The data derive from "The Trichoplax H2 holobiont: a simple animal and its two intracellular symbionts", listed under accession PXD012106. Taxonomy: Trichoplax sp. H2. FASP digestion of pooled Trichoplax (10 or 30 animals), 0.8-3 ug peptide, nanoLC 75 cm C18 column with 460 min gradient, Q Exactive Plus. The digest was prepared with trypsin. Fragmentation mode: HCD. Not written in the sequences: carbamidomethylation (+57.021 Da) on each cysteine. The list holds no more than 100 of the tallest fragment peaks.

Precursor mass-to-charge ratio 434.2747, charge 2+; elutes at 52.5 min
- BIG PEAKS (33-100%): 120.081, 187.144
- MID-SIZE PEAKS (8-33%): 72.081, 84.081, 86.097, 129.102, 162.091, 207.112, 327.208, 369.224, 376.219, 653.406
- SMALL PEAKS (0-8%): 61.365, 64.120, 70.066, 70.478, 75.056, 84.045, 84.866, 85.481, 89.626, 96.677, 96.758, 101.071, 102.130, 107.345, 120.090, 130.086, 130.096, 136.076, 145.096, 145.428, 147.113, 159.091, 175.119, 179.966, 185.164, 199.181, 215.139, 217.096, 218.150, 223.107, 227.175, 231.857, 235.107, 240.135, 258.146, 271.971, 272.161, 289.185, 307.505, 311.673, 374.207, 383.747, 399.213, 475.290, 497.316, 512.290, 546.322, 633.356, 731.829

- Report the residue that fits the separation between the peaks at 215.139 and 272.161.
  Taking the difference yields 57.022, in agreement with glycine (G), residue mass 57.021.

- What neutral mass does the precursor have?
  866.535 Da, calculated as (m/z − 1.00728) × 2.

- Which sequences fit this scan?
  {"TIGVKPPR": "near certain, 98%"}

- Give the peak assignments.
  - immonium P, 70.066
- immonium V, 72.081
- immonium K-NH3, 84.081
- immonium L/I, 86.097
- y1+, 175.119
- a2+, 187.144
- b2+, 215.139
- b3+, 272.161
- y6++, 327.208
- y3+, 369.224
- y7++, 383.747
- y4+, 497.316
- y6+, 653.406

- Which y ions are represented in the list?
  y1, y3, y4, y6 and y7.

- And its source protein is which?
  vesicle-fusing ATPase (TRIADDRAFT_58897, B3S3Z3, Trichoplax adhaerens), residues 234 to 241.